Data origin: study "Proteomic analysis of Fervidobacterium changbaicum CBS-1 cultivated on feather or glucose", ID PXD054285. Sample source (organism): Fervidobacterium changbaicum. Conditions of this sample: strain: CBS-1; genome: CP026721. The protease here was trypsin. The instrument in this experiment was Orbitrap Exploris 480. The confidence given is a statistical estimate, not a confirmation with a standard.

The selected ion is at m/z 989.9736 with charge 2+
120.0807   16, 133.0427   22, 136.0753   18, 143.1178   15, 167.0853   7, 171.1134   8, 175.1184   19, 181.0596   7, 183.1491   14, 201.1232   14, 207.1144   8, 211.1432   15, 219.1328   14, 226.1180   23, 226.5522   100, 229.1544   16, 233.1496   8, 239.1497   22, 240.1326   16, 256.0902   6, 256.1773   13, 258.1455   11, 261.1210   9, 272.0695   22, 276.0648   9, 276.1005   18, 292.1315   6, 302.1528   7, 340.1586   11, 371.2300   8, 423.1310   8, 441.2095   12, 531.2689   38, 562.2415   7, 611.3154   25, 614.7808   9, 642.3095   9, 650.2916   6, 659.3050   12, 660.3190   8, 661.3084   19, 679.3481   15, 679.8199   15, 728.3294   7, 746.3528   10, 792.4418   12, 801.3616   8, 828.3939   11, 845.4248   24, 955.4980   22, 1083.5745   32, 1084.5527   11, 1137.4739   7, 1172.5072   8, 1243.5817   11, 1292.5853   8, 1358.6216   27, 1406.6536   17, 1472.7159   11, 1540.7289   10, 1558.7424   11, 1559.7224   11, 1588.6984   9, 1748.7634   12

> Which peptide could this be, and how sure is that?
{"VRPYYIYQC[+57.0215]DLSMGLT": "99%"}

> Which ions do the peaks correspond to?
imm. C(cam) 133.0427 | imm. Y 136.0753 | y2 233.1496 | b2-NH3 239.1497 | b2 256.1773 | SMG internal 276.1005 | MGL internal 302.1528 | b5 679.3481 | b10 2+ 679.8199 | b6 792.4418 | PYYIYQ internal 828.3939 | b7 955.4980 | b8 1083.5745 | b9 1243.5817 | b10 1358.6216 | b12-H2O 1540.7289 | b12 1558.7424

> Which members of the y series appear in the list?
y2.

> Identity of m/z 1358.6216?
m/z 1358.6216 is assigned as b10, that is, the first 10 residues (VRPYYIYQCD), charge 1+.